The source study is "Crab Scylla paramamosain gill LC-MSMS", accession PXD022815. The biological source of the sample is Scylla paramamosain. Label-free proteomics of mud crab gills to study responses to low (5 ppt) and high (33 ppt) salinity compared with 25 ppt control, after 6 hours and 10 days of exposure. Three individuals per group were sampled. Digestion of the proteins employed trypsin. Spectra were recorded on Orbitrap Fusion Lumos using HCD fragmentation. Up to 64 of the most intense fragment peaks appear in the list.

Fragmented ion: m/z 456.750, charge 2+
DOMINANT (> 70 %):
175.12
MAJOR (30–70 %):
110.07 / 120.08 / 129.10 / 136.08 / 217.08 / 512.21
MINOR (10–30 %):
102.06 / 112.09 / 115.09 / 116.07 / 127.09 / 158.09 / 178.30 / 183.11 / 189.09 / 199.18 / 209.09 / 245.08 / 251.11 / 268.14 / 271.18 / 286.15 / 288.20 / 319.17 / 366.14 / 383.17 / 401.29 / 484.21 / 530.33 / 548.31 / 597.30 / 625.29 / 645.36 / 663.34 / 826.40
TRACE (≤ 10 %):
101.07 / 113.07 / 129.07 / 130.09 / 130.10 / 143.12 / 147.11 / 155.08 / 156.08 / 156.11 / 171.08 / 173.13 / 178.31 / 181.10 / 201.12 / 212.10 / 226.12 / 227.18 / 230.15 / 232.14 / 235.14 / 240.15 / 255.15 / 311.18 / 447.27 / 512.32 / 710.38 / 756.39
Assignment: [-17.0265]-QRDELLR
Confidence: secure
Modifications: cyclisation to pyroglutamate on the N-terminus
Formula: C38H65N13O13
Theoretical neutral mass: 911.4825 Da
Explained intensity: 43%
Backbone bonds with an ion: 5 of 6
Measured neutral mass: 911.485 Da
Order not fixed by the main ion series: Q1-R2
Explained peaks:
  101.07 Q immonium
  102.06 E immonium
  112.09 R-NH3 immonium
  158.09 y1-NH3
  175.12 y1
  240.15 a2
  251.11 b2-NH3
  268.14 b2
  271.18 y2-NH3
  288.20 y2
  366.14 b3-NH3
  383.17 b3
  401.29 y3
  484.21 a4
  512.21 b4
  512.32 y4-H2O
  530.33 y4
  597.30 a5
  625.29 b5
  645.36 y5
Apparently also in the isolation window: LLSEVYDTKSGR [z=3] - b2 227.18, y2 232.14, y3 319.17, y4 447.27, y5 548.31, y6 663.34, y7 826.40